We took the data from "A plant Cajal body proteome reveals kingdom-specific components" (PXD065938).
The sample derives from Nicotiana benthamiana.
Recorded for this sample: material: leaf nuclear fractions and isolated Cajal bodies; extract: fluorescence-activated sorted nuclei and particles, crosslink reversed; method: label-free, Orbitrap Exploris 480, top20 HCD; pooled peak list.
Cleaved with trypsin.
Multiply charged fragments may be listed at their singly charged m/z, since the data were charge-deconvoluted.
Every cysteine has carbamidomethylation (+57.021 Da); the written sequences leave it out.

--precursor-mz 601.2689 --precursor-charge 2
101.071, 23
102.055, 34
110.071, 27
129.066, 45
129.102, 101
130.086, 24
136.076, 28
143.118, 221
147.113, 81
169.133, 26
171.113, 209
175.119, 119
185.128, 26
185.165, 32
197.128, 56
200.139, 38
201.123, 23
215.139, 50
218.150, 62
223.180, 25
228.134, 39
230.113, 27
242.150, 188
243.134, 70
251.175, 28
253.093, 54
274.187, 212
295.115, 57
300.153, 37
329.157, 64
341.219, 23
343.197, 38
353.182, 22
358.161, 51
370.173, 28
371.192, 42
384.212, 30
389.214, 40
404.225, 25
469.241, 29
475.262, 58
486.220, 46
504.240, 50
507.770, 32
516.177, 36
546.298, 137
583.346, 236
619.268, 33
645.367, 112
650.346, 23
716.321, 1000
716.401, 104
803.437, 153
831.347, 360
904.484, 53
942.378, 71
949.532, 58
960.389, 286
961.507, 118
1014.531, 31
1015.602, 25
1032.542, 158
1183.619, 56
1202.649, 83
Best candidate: AGLEDPDDDVR [firm]
PTMs: none
Chemical formula: C48H76N14O22
Theoretical neutral mass: 1200.5259 Da
Precursor mass error: -2.2 ppm
Matched intensity: 57%
Bonds covered: 9 of 10
Residues the ladder does not order: A1-G2
Matched peaks:
101.071, 23 a2
102.055, 34 Imm-E
110.071, 27 ?
129.066, 45 b2
129.102, 101 ?
130.086, 24 ?
136.076, 28 ?
143.118, 221 int GL-CO
147.113, 81 ?
169.133, 26 ?
171.113, 209 int GL
175.119, 119 y1
185.128, 26 ?
185.165, 32 ?
197.128, 56 ?
200.139, 38 ?
201.123, 23 ?
215.139, 50 int LE-CO
218.150, 62 ?
223.180, 25 ?
228.134, 39 ?
230.113, 27 ?
242.150, 188 b3
243.134, 70 int LE
251.175, 28 ?
253.093, 54 ?
274.187, 212 y2
295.115, 57 ?
300.153, 37 int GLE
329.157, 64 ?
341.219, 23 ?
343.197, 38 a4
353.182, 22 b4-H2O
358.161, 51 int LED
370.173, 28 ?
371.192, 42 b4
384.212, 30 ?
389.214, 40 y3
404.225, 25 ?
469.241, 29 ?
475.262, 58 ?
486.220, 46 b5
504.240, 50 y4
507.770, 32 ?
516.177, 36 ?
546.298, 137 ?
583.346, 236 ?
619.268, 33 y5
645.367, 112 ?
650.346, 23 ?
716.321, 1000 y6
716.401, 104 ?
803.437, 153 ?
831.347, 360 y7
904.484, 53 ?
942.378, 71 y8-H2O
949.532, 58 ?
960.389, 286 y8
961.507, 118 ?
1014.531, 31 ?
1015.602, 25 ?
1032.542, 158 ?
1183.619, 56 ?
1202.649, 83 ?